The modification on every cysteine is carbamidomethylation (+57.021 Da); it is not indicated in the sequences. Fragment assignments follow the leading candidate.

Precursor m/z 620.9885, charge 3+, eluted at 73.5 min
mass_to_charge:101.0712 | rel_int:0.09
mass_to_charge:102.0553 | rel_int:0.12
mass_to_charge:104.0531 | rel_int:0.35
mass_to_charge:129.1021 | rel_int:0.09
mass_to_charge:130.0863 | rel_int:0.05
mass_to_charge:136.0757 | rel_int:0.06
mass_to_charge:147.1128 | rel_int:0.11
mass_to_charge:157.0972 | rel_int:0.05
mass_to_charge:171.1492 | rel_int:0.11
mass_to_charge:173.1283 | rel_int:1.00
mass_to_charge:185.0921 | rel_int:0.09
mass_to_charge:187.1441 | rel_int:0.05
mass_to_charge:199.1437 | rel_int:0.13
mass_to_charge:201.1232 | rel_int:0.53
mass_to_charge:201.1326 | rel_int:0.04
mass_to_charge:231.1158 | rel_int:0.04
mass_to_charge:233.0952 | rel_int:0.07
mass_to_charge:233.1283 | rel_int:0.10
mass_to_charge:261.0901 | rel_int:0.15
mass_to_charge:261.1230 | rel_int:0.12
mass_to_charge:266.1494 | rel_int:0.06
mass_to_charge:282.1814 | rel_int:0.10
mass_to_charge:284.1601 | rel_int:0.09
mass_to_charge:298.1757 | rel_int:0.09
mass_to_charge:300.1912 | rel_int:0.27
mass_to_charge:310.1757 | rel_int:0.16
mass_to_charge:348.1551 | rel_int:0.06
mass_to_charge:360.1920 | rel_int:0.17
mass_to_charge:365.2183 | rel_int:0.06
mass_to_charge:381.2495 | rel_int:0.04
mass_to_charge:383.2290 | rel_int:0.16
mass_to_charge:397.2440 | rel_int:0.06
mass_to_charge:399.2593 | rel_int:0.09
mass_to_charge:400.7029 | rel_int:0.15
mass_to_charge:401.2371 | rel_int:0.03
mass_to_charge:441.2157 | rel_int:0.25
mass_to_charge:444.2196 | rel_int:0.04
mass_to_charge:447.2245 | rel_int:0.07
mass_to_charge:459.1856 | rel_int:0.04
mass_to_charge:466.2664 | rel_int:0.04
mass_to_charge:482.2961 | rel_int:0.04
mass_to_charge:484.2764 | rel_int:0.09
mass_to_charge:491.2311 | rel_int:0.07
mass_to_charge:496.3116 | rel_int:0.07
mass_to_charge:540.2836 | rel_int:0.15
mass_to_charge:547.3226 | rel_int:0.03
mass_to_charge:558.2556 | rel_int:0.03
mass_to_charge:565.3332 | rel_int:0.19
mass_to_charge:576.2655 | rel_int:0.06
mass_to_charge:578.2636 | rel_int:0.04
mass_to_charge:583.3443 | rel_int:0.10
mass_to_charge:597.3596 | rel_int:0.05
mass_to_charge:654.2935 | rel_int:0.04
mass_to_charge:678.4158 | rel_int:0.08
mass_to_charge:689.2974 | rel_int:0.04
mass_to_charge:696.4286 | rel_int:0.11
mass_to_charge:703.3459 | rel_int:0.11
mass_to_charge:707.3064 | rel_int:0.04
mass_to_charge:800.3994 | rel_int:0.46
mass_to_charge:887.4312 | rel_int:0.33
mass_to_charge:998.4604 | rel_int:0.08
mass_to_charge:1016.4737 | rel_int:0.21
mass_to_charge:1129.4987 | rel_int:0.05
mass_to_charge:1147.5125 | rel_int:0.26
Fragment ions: y1 (147.1128), y2 (310.1757), y3 (441.2157), y4 (540.2836), y5 (703.3459), y6 (800.3994), y6 2+ (400.7029), y7 (887.4312), y7 2+ (444.2196), y8 (1016.4737), y9 (1147.5125), b2 (201.1232), b3 (300.1912), b4 (399.2593), y1-H2O (129.1021), y1-NH3 (130.0863), y8-H2O (998.4604), y9-H2O (1129.4987), b3-H2O (282.1814), b4-H2O (381.2495), b5-H2O (482.2961), b6-H2O (583.3443), b7-H2O (696.4286), a2 (173.1283), internal-SP-CO (157.0972), internal-VV-CO (171.1492), internal-SP (185.0921), internal-VV (199.1437), internal-VM (231.1158), internal-ME-CO (233.0952), internal-PY-CO (233.1283), internal-ME (261.0901), internal-PY (261.1230), internal-SPY (348.1551), internal-PYV (360.1920), internal-VVTT (401.2371), internal-TTIM (447.2245), internal-PYVM (491.2311), internal-PYVMY (654.2935), immonium E (102.0553), immonium M (104.0531), immonium Y (136.0757)
Best candidate: TVVVTTIMESPYVMYK
Estimated probability: 99%
Other candidates: none found
Mods: none
Mass error: +1.3 ppm
Share of listed intensity explained: 81%
Backbone bonds with an ion: 12 of 15
Measured neutral mass: 1859.944 Da
Order not shown by the fragments: T1-V2, T5-I7

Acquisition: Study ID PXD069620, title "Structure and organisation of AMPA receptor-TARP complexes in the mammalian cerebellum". Taxon: Sus scrofa domesticus. Synaptosomes were solubilised in digitonin or LMNG, with optional anti-GluA2 pre-depletion, then GluA4 complexes were purified by nanobody. Eluates were reduced, alkylated and trypsin-digested, then desalted on stage tips. Nano-LC C18 Q Exactive Plus DDA top15; MaxQuant LFQ/iBAQ. Sample conditions: material: cerebellar synaptosome AMPA receptor complexes; treatment: GluA4 nanobody (Nb74) pull-down. Digestion protease: trypsin. Measured on Q Exactive Plus (HCD).